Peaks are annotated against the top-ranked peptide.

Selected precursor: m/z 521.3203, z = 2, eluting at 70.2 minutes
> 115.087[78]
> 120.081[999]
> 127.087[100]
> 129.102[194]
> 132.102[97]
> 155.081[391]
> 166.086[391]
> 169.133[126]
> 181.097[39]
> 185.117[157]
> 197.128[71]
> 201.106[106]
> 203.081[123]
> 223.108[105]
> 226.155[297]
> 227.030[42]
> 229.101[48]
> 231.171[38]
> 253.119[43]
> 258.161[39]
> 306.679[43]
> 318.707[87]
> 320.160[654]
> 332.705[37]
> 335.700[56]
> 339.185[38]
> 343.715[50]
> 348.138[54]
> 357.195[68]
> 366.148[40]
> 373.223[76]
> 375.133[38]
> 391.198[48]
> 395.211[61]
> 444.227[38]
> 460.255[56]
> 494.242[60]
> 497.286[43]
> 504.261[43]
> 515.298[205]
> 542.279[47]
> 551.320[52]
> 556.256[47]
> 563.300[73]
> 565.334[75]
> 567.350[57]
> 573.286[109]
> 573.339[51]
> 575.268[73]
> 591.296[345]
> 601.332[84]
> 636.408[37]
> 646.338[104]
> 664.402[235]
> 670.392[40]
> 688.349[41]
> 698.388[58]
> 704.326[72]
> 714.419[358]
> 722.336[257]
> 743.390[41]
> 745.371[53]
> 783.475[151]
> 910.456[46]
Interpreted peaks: 132.10 = y1+ +L, 231.17 = y2+ +V, 567.35 = b5+, 714.42 = b6+ +F, 120.08 = Imm-F
Best candidate: LPKEVFPVL
Estimated probability: 0.95
Chemical formula: C52H84N10O12 | Precursor error: -0.9 ppm | Intensity explained: 20% | Cleavages seen: 4 of 8 | Precursor neutral mass: 1040.626 Da | Stretches of unproven order: L1-V5
Apparently also in the isolation window: MPKFSMPGF/2 at m/z 521.25, with 166.09 = y1+, 223.11 = y2+, 229.10 = b2+, 320.16 = y3+, 357.20 = b3+, 504.26 = b4+, 591.30 = b5+, 722.34 = b6+

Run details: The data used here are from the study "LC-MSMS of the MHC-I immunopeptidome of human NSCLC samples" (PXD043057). Sample species: Homo sapiens. Sample conditions: material: lung tumor tissue; clinical group: non-small cell lung carcinoma; extract: MHC class I immunoprecipitation (W6/32), eluted peptides. Keep in mind that nobody digested this sample with a protease before measuring it. The measurements were made on orbitrap.